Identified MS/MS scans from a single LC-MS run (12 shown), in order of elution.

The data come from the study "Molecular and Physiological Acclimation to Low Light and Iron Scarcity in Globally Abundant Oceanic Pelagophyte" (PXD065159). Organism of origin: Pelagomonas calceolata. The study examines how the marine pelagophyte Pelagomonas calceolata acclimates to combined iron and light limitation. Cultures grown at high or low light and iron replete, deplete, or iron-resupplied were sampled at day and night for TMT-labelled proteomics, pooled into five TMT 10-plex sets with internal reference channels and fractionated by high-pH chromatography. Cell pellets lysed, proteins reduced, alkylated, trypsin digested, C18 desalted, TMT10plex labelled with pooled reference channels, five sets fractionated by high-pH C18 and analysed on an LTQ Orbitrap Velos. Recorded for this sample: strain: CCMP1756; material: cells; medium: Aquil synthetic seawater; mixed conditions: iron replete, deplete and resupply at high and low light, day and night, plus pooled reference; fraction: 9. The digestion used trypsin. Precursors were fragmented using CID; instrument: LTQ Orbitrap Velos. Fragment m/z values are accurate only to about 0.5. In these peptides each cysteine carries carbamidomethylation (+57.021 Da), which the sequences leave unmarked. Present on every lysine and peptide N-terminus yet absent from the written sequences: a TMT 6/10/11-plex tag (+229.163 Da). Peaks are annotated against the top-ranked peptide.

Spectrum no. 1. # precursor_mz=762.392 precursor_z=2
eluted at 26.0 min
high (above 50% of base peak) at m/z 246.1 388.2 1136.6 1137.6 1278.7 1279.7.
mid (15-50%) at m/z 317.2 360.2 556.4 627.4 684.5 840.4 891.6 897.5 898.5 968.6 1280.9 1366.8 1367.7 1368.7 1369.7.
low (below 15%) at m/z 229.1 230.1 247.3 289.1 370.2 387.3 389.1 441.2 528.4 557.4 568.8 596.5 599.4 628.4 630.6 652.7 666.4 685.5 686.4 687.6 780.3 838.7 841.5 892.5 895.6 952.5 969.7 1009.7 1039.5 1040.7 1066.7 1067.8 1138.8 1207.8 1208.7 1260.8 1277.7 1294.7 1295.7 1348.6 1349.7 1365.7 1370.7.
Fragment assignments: 229.1 y2-NH3+, 246.1 y2+, 317.2 b1+, 360.2 a2+, 370.2 b2-H2O+, 388.2 b2+, 389.1 b2+ isotope, 441.2 y4-NH3+, 528.4 a4+, 556.4 b4+, 557.4 b4+ isotope, 568.8 y14++, 599.4 a5+, 627.4 b5+, 628.4 b5+ isotope, 666.4 b6-H2O+, 684.5 b6+, 685.5 b6+ isotope, 686.4 y8+, 838.7 b8+, 840.4 y10+, 841.5 y10+ isotope, 895.6 b9+, 897.5 y11+, 898.5 y11+ isotope, 952.5 b10+, 968.6 y12+, 969.7 y12+ isotope, 1039.5 y13+, 1040.7 y13+ isotope, 1066.7 b12+, 1067.8 b12+ isotope, 1136.6 y14+, 1137.6 y14+ isotope, 1278.7 b14+, 1279.7 b14+ isotope, 1349.7 b15+
Top hit: SAPAAGPGGGGGPDAR [confident]
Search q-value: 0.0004
Source protein: IFT81 calponin homology domain-containing protein (PECAL_4P08300, A0A8J2X415)
Order not shown by the fragments: P7-G8, P13-D14

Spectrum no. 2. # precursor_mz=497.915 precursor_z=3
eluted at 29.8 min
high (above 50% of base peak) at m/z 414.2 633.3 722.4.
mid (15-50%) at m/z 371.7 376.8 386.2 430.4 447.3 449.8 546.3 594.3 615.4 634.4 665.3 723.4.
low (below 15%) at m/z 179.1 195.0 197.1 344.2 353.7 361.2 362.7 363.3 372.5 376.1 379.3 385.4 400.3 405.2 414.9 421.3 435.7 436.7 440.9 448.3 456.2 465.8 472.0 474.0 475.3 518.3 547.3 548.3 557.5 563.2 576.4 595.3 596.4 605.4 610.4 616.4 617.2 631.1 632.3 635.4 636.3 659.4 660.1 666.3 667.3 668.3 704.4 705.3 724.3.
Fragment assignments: 344.2 b1+, 361.2 y3-H2O+, 379.3 y3+, 386.2 b5++, 405.2 b6-H2O++, 414.2 b6++, 430.4 y8++, 440.9 b7-H2O++, 447.3 a2+, 449.8 b7++, 518.3 a3+, 546.3 b3+, 547.3 b3+ isotope, 594.3 y5+, 595.3 y5+ isotope, 615.4 b4-H2O+, 616.4 b4-H2O+ isotope, 633.3 b4+, 634.4 b4+ isotope, 659.4 b11++, 665.3 y6+, 666.3 y6+ isotope, 722.4 y7+, 723.4 y7+ isotope
Top hit: NMASHGATNFGR [confident]
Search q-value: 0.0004
Source protein: Acyl-coenzyme A dehydrogenase (PCAL00307_LOCUS9103, A0A7S3ZTP2)
Order not shown by the fragments: M2-A3, T8-N9, F10-G11

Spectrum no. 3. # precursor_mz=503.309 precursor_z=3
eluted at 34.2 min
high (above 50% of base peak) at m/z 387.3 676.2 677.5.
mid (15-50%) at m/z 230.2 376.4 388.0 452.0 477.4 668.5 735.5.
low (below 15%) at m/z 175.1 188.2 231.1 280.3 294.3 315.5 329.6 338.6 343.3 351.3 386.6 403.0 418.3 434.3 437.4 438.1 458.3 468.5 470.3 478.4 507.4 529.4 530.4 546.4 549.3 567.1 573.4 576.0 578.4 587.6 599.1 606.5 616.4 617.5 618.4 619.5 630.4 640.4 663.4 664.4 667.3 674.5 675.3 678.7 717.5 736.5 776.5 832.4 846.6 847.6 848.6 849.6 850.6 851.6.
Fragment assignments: 376.4 y1+, 387.3 b3++, 452.0 b4++, 507.4 y2+, 567.1 b6++, 587.6 b1+, 606.5 y3+, 735.5 y4+, 736.5 y4+ isotope
Top hit: KADEVMK [confident]
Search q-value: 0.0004
Source protein: Adenylate kinase active site lid domain-containing protein (PECAL_4P23440, A0A8J2X4Y9)
Order not shown by the fragments: A2-D3

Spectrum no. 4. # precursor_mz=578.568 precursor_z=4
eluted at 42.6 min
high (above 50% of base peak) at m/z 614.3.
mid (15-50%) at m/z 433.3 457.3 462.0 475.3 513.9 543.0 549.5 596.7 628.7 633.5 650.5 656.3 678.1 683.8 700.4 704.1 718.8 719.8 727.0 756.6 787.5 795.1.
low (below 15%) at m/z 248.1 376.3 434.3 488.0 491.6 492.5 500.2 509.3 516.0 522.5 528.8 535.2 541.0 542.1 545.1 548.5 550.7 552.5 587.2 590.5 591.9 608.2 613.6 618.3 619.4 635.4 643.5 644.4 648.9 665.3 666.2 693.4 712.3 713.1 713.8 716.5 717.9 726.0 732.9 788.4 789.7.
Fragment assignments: 457.3 b6++, 549.5 b8++, 614.3 b3+, 643.5 y5+ or y13++, 700.4 y6+, 713.8 b11++
Top hit: DRIPSDLAMTPGAGGQALRR [confident]
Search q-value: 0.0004
Source protein: ATP-grasp domain-containing protein (PCAL00307_LOCUS11549, A0A7S3ZWB7)
Order not shown by the fragments: D1-I3, P4-D6, L7-A8, M9-P11, G12-G14, G15-R20

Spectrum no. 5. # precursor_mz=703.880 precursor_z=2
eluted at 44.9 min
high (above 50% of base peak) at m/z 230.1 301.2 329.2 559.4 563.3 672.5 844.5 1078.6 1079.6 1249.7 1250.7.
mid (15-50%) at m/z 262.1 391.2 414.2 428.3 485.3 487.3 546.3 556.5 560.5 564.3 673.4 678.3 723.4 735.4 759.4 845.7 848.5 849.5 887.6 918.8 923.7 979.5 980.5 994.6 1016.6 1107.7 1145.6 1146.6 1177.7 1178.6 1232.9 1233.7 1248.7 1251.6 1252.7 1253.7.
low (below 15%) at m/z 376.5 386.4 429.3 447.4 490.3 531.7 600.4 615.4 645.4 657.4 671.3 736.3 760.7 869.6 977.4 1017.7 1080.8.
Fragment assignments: 262.1 y2+, 301.2 a1+, 329.2 b1+, 391.2 y3+, 428.3 b2+, 429.3 b2+ isotope, 490.3 y8++, 559.4 b3+, 560.5 b3+ isotope, 672.5 b4+, 673.4 b4+ isotope, 735.4 y6+, 736.3 y6+ isotope, 759.4 b5+, 848.5 y7+, 849.5 y7+ isotope, 869.6 b6-H2O+, 887.6 b6+, 979.5 y8+, 980.5 y8+ isotope, 1016.6 b7+, 1017.7 b7+ isotope, 1078.6 y9+, 1079.6 y9+ isotope, 1145.6 b8+, 1146.6 b8+ isotope
Top hit: VVMLSQEESR [confident]
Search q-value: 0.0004
Source protein: Clp R domain-containing protein (PCAL00307_LOCUS1198, A0A7S3ZK17)
Order not shown by the fragments: S9-R10

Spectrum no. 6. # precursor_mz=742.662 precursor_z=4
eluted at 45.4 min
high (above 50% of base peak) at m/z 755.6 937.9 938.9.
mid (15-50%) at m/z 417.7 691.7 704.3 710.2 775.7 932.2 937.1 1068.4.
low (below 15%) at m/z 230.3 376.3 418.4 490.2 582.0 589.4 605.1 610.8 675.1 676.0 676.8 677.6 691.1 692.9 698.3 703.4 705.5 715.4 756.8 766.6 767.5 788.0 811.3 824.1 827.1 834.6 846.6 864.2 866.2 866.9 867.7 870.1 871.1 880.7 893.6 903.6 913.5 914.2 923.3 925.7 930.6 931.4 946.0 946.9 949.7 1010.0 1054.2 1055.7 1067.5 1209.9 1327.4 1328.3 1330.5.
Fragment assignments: 376.3 y1+, 417.7 y3++, 490.2 b2+, 582.0 b6++, 589.4 b3+, 605.1 y6++, 675.1 b8++, 704.3 b4+, 710.2 y8++ or b9-NH3++, 755.6 y14+++, 775.7 b10++, 788.0 y15-H2O+++, 824.1 b11++, 827.1 y16+++, 834.6 y3+, 880.7 b12++, 903.6 y12++, 937.1 b13-H2O++, 946.0 b13++, 949.7 y4+, 1010.0 b14++, 1067.5 b15++
Top hit: MEVDTKGESNPIMQDTKK [confident]
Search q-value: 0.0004
Source protein: inorganic diphosphatase (PECAL_3P17110, A0A8J2SRR3)
Order not shown by the fragments: M1-E2, T5-K6, G7-E8, S9-N10, T16-K17

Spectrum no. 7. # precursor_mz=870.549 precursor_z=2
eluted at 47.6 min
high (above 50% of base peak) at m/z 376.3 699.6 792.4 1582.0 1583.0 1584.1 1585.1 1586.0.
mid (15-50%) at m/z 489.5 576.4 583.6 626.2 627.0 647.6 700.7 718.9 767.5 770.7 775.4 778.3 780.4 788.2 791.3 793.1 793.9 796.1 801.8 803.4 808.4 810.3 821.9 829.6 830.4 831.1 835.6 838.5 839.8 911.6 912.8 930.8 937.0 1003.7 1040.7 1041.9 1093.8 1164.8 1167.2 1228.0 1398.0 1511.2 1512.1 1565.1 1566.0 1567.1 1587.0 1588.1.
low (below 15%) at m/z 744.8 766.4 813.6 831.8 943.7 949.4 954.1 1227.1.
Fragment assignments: 376.3 y1+, 489.5 y2+, 576.4 y3+, 647.6 y4+, 699.6 y8++, 801.8 a3+, 810.3 y5+, 829.6 b3+, 830.4 b3+ isotope, 911.6 y6+, 912.8 y6+ isotope, 930.8 b4+, 1040.7 y7+, 1041.9 y7+ isotope, 1093.8 b5+, 1164.8 b6+, 1398.0 y8+
Top hit: LKETYASLK [confident]
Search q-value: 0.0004
Source protein: Plastid lipid-associated protein/fibrillin conserved domain-containing protein (PCAL00307_LOCUS20939, A0A7S4A707)
Order not shown by the fragments: none

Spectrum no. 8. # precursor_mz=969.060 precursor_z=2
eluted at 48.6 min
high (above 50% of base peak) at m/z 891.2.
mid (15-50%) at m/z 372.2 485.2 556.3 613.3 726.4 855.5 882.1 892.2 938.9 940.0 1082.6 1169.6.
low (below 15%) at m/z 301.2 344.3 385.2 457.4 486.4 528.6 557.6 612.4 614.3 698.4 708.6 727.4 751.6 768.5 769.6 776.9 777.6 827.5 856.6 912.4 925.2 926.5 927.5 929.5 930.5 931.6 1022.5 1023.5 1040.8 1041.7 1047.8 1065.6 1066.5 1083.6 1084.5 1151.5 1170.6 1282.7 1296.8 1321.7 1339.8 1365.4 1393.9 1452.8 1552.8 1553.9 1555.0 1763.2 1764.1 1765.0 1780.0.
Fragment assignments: 301.2 b1+, 344.3 a2+, 372.2 b2+, 385.2 y3+, 485.2 b3+, 486.4 b3+ isotope, 556.3 b4+, 613.3 b5+, 614.3 b5+ isotope, 698.4 a6+, 726.4 b6+, 727.4 b6+ isotope, 751.6 y7-NH3+, 768.5 y7+, 769.6 y7+ isotope, 776.9 b14++, 827.5 a7+, 855.5 b7+, 856.6 b7+ isotope, 882.1 b16++, 912.4 b8+, 1022.5 b9-H2O+, 1065.6 y10-NH3+, 1066.5 y10-NH3+ isotope, 1082.6 y10+, 1083.6 y10+ isotope, 1151.5 b10-H2O+, 1169.6 b10+, 1170.6 b10+ isotope, 1282.7 b11+, 1321.7 b12-H2O+, 1339.8 b12+, 1452.8 y14+, 1552.8 b14+, 1553.9 b14+ isotope
Top hit: AAIAGLEGQELGGRPLR [confident]
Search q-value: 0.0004
Source protein: RRM domain-containing protein (PCAL00307_LOCUS176, A0A6S8QG90)
Order not shown by the fragments: Q9-E10, G13-R14, P15-L16

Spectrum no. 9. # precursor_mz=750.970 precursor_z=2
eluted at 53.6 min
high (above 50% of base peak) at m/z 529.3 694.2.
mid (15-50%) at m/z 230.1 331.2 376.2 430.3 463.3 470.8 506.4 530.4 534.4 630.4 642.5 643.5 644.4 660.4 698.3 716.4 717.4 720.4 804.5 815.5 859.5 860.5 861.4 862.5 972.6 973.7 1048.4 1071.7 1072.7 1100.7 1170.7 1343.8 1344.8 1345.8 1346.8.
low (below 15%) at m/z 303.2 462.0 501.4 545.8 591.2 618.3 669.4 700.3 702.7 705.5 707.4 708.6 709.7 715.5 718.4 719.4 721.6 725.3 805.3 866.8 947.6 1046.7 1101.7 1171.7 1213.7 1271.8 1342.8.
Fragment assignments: 303.2 a1+, 331.2 b1+, 430.3 b2+, 501.4 a3+, 529.3 b3+, 530.4 b3+ isotope, 630.4 y6+, 642.5 b4+, 643.5 b4+ isotope, 715.5 a5+, 859.5 y8+, 860.5 y8+ isotope, 972.6 y9+, 973.7 y9+ isotope, 1071.7 y10+, 1072.7 y10+ isotope, 1100.7 b9+, 1101.7 b9+ isotope, 1170.7 y11+, 1171.7 y11+ isotope, 1213.7 b10+
Top hit: TVVLTQSAAILR [confident]
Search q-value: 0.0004
Source protein: Glutathione transferase (PECAL_5P10930, A0A8J2SZF7)
Order not shown by the fragments: T5-Q6, S7-A9, L11-R12

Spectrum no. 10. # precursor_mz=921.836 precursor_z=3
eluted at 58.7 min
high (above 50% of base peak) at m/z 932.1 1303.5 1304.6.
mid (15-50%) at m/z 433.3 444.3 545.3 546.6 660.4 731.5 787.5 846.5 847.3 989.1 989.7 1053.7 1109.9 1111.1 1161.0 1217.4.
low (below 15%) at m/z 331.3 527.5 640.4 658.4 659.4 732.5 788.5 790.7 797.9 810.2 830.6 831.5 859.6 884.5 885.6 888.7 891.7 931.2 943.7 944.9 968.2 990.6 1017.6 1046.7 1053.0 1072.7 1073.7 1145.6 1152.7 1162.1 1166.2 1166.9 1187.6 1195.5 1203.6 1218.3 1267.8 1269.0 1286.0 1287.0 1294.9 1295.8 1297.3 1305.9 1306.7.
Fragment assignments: 433.3 y2+, 444.3 b2+, 545.3 b3+, 640.4 b4-H2O+, 658.4 b4+, 660.4 y4+, 731.5 y5+, 732.5 y5+ isotope, 787.5 b5+, 788.5 b5+ isotope, 810.2 y13++, 830.6 y6+, 846.5 b14++, 859.6 y14++, 884.5 b6-H2O+, 943.7 y7+, 944.9 y7+ isotope, 989.1 y17++, 1046.7 b8+, 1053.7 y18++, 1072.7 y8+, 1073.7 y8+ isotope, 1109.9 b19++ or y19++, 1145.6 b9+, 1161.0 y20++, 1166.2 b20++, 1187.6 y9+, 1217.4 y21++
Top hit: TLTIEDSGVGMSRDELVANLGK [confident]
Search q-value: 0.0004
Source protein: Histidine kinase/HSP90-like ATPase domain-containing protein (PECAL_2P31250, A0A8J2SGX1)
Order not shown by the fragments: D6-G8, G10-R13, N19-L20, G21-K22

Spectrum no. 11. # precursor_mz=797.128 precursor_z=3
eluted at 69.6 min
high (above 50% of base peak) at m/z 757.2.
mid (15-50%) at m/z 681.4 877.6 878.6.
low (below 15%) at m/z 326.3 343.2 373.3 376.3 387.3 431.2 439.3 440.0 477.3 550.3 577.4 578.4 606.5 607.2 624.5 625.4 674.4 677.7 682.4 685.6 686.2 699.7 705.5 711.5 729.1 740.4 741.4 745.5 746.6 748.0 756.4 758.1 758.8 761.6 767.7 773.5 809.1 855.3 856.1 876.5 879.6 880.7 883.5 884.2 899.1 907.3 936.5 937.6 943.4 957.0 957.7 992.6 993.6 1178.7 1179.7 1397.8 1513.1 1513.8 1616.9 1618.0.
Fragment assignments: 343.2 b1+, 376.3 y1+, 387.3 b5++, 439.3 y6++, 477.3 y2+, 550.3 b8++, 577.4 b3+, 578.4 b3+ isotope, 606.5 b9++ or y3-H2O+, 624.5 y3+, 625.4 y3+ isotope, 674.4 b4+, 681.4 y4+, 682.4 y4+ isotope, 699.7 b10++, 745.5 a5+, 748.0 b11-H2O++, 757.2 b11++, 773.5 b5+, 809.1 y12++, 855.3 b13++, 877.6 y6+, 878.6 y6+ isotope, 883.5 b14++, 957.0 b15++, 992.6 y7+, 993.6 y7+ isotope, 1178.7 y8+, 1179.7 y8+ isotope, 1397.8 b10+, 1616.9 y12+, 1618.0 y12+ isotope
Top hit: IPHPVPLDLWDPVGFTK [confident]
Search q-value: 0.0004
Order not shown by the fragments: P2-H3, P6-D8, P12-V13

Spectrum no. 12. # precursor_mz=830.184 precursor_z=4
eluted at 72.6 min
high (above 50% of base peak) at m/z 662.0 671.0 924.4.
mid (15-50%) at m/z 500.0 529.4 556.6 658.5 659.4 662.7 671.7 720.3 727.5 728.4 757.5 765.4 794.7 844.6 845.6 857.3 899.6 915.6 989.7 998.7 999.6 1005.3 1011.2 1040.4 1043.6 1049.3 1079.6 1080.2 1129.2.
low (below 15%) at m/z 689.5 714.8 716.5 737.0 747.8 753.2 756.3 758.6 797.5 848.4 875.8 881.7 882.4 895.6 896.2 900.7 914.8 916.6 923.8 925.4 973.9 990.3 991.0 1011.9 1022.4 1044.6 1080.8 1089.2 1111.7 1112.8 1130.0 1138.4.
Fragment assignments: 500.0 b8++, 529.4 y4+, 658.5 y5+, 659.4 y5+ isotope, 671.0 b11++, 689.5 b5+, 757.5 y6+, 758.6 y6+ isotope, 794.7 y14++, 844.6 y7+, 845.6 y7+ isotope, 881.7 b7-H2O+, 895.6 y16++, 899.6 b7+, 900.7 b7+ isotope, 915.6 y8+, 916.6 y8+ isotope, 923.8 b16++, 924.4 y17++, 973.9 b17++, 989.7 y18++, 998.7 b8+, 999.6 b8+ isotope, 1040.4 y19++, 1043.6 y9+, 1044.6 y9+ isotope, 1111.7 b9+, 1112.8 b9+ isotope, 1138.4 b20++
Top hit: IGSSDPIVLQTMGTTDTNDVQASVEQILR [confident]
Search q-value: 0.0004
Order not shown by the fragments: I1-D5, P6-I7, N18-V20, Q26-R29